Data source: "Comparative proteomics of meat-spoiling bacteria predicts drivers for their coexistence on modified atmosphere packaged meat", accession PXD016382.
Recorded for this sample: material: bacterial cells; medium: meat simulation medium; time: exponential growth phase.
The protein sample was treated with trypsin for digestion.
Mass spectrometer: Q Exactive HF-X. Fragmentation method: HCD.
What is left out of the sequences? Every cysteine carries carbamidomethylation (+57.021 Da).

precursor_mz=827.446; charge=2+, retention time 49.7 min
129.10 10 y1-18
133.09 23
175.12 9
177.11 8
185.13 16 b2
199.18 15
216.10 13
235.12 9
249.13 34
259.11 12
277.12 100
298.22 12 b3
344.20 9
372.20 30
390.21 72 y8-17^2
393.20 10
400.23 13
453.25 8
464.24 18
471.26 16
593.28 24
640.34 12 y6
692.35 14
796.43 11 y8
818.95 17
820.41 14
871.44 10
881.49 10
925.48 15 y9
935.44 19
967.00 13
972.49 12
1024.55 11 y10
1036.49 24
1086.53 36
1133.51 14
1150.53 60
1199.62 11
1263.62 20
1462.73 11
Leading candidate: ALIANM(ox)VEGVSTGFTK [0.90]
Modified residues: oxidation on M6 | Elemental formula: C72H120N18O24S | Matched intensity: 20% | Backbone bonds with an ion: 6 of 15 | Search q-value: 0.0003 | Protein match: Large ribosomal subunit protein uL6 (rplF, A0A1D2LJB4) | Position in protein: 71-86 | Species: Brochothrix thermosphacta | Measured neutral mass: 1652.877 Da
Probable second peptide in the scan: EFLINTDQVEAAM(ox)R (2+), giving y1 175.12, b2 277.12, y3 393.20, y4 464.24, y5 593.28, y6 692.35, y7 820.41, y8 935.44, y9 1036.49, y10 1150.53, y11 1263.62